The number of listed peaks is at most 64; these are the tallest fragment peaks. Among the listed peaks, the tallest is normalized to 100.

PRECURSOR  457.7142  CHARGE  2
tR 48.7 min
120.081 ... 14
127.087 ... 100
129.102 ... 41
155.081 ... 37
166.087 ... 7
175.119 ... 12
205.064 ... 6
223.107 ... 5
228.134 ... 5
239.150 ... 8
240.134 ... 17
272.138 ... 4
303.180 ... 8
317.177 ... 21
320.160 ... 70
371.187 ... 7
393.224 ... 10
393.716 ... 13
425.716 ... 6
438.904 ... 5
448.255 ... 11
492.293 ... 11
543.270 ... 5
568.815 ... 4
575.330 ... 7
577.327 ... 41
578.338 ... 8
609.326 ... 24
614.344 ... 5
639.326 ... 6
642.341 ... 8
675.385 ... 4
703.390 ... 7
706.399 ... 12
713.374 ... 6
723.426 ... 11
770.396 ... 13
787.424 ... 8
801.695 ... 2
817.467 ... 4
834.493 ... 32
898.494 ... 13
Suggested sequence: M[+15.9949]GAM[+15.9949]VAFR (probable)
Error: -1.3 ppm; Explained intensity: 12%; Bond coverage: 5 of 7; From protein: Acetyl-CoA carboxylase 2 (ACACB, O00763); Residues: 1366-1373; Species: Homo sapiens; Neutral mass: 913.414 Da
Identified fragments: F immonium 120.081 | y1 175.119 | b2 205.064 | y3 393.224 | prec-CH4SO^2+ 425.716 | y4 492.293 | y5-CH4SO 575.330 | y5 639.326 | y7-CH4SO 703.390

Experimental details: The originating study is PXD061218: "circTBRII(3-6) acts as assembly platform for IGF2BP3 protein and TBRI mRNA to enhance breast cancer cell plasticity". Derived from Homo sapiens. Digestion: trypsin. MS instrument: Orbitrap Exploris 480 | fragmentation: HCD.